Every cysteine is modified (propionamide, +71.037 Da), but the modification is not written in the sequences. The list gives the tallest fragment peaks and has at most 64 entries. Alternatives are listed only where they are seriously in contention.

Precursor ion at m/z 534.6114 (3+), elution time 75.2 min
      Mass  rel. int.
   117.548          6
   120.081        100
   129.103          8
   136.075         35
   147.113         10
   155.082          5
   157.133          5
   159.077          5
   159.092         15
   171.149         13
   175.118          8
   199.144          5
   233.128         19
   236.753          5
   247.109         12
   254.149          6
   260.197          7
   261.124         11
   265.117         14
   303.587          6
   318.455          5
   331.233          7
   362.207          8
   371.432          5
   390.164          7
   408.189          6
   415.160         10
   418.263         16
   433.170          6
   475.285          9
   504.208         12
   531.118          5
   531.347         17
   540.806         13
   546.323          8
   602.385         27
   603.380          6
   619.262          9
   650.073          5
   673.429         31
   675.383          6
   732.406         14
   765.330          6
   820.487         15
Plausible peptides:
- EYTGAPYFAAISALK	0.99
Formula: C76H112N16O22; Error: -0.8 ppm; Protein match: ATP-dependent (S)-NAD(P)H-hydrate dehydratase (NAXD, E1BNQ4); Location: 66-80; Species: Bos taurus; Residues whose order the peaks leave open: E1-A5
Identified fragments:
m/z 147.113: y1
m/z 260.197: y2
m/z 331.233: y3
m/z 418.263: y4
m/z 531.347: y5
m/z 602.385: y6
m/z 673.429: y7
m/z 820.487: y8
m/z 540.806: y10++
m/z 619.262: b6
m/z 129.103: y1-H2O
m/z 433.170: b4-H2O
m/z 504.208: b5-H2O
m/z 265.117: a2
m/z 159.077: int TG
m/z 233.128: int PY-CO
m/z 261.124: int PY
m/z 408.189: int PYF
m/z 120.081: immonium F
m/z 136.075: immonium Y

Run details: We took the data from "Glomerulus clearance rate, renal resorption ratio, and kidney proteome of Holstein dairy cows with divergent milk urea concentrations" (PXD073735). Sample origin: Bos taurus. Recorded for this sample: strain: German Holstein; material: kidney cortex and medulla; medium: total mixed ration, 15% crude protein. The protein sample was treated with trypsin for digestion. MS used: Q Exactive HF.